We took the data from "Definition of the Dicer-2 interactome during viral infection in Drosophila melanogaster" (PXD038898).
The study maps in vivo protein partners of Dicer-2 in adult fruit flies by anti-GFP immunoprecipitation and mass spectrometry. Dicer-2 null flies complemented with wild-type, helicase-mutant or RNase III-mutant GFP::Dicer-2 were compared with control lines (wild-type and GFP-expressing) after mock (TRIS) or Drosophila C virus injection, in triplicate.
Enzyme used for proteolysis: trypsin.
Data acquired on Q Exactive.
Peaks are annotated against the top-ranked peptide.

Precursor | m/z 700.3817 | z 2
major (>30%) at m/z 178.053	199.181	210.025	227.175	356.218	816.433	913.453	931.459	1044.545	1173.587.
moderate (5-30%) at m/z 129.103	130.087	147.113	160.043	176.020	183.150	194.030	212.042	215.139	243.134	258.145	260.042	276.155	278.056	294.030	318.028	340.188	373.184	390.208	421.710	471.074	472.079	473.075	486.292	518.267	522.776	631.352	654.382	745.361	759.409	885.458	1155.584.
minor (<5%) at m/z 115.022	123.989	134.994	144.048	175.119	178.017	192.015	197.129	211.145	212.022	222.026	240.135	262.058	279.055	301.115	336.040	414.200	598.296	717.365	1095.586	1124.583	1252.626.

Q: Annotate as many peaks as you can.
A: 175.12 (y1 +R); 390.21 (y3 +NT); 518.27 (y4 +Q); 631.35 (y5 +L); 759.41 (y6 +Q); 816.43 (y7 +G); 931.46 (y8 +N(deam)); 1044.55 (y9 +L); 522.78 (y9(2+)); 1173.59 (y10 +E); 227.18 (b2 +LL); 356.22 (b3 +E); 373.18 (y3-NH3); 913.45 (y8-H2O); 1155.58 (y10-H2O); 199.18 (a2); 215.14 (internal LE-CO); 243.13 (internal LE); 301.12 (internal N(deam)GQ); 414.20 (internal LN(deam)GQ)

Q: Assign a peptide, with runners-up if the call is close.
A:
1. LLELN(deam)GQLQNTR | 0.99